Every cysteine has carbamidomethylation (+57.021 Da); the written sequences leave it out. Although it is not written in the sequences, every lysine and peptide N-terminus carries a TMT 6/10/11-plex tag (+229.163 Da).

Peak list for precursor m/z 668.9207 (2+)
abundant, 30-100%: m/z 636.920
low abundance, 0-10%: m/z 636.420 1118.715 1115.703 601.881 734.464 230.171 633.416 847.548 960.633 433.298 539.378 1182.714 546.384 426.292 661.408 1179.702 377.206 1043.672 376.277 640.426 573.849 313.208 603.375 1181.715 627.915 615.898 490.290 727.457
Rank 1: M[Oxidation]LLTSLGK
Probability correct: 0.90
Chemical formula: C54[13C]8H111N11[15N]2O16S
Matched intensity: 78%
Protein match: Pherophorin domain-containing protein (CHLRE_09g409901v5, A0A2K3DFJ2)
Location: 112-119
Order not fixed by the main ion series: none
Fragment assignments: 376.277 (y1) | 433.298 (y2) | 546.384 (y3) | 633.416 (y4) | 734.464 (y5) | 847.548 (y6) | 960.633 (y7) | 377.206 (b1) | 490.290 (b2) | 603.375 (b3) | 426.292 (b2-CH4SO) | 539.378 (b3-CH4SO) | 640.426 (b4-CH4SO) | 727.457 (b5-CH4SO) | 636.920 (prec-CH4SO 2+) | 230.171 (whole tag)

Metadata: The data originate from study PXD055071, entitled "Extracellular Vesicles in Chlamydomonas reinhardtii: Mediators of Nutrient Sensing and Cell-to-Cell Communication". The sample was obtained from Chlamydomonas reinhardtii. Conditions of this sample: material: extracellular vesicles from culture medium. Digestion enzyme: trypsin. Instrument: Orbitrap Fusion; fragmentation: HCD.